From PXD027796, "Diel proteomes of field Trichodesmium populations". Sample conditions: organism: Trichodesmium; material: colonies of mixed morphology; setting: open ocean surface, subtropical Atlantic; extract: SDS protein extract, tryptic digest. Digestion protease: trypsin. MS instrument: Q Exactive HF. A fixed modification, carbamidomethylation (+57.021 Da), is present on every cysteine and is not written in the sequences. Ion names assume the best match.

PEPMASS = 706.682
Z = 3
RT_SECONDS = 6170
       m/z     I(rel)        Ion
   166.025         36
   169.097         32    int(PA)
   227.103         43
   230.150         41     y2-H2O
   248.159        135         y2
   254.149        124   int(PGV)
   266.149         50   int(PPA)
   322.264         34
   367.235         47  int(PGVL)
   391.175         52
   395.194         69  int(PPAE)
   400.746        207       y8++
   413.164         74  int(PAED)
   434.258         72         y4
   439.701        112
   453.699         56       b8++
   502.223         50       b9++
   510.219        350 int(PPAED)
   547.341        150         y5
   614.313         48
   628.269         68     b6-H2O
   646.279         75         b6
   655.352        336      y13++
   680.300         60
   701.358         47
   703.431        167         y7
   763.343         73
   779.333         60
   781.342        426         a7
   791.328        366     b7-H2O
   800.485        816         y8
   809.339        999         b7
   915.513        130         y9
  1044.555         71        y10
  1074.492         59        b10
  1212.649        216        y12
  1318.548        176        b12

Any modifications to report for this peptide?
No, none.

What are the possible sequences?
ETGRDSYPPAEDPGVLSVTK - very strong